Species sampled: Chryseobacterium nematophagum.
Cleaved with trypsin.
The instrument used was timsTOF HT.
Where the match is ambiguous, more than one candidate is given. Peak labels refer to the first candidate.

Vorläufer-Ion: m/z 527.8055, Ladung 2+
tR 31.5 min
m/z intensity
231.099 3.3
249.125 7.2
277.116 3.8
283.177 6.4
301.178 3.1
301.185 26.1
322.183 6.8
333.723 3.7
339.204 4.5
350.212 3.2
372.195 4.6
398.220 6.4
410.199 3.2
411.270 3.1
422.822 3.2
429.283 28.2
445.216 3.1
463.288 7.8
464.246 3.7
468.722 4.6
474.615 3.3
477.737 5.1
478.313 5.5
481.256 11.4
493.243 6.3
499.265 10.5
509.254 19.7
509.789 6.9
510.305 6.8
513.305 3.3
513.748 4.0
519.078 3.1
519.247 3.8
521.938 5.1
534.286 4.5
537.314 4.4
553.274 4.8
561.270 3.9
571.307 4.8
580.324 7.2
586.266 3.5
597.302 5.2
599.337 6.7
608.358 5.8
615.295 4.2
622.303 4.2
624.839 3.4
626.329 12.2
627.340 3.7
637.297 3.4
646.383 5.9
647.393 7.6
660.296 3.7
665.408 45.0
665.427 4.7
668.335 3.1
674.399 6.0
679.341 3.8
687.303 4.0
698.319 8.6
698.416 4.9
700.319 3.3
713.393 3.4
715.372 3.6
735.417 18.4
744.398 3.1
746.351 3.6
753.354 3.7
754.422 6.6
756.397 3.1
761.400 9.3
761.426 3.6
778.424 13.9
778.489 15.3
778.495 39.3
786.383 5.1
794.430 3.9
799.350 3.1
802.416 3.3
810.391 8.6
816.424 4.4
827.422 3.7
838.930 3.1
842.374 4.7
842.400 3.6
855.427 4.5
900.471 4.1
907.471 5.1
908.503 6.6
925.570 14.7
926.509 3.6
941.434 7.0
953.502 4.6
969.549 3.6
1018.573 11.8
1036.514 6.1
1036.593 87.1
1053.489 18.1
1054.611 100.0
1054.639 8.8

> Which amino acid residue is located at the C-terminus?
K, lysine.

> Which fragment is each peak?
a2 249.13; b2 277.12; y3-H2O 283.18; y3 301.19; b3-H2O 372.20; FLH internal 398.22; y4-H2O 411.27; y4 429.28; y8(2+) 463.29; LHVK internal 478.31; b4-H2O 509.25; b5 626.33; y6 665.41; b6 754.42; y7 778.50; b8 908.50; y8 925.57; prec 1054.61

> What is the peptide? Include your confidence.
1. EFLHVKPGK - very strong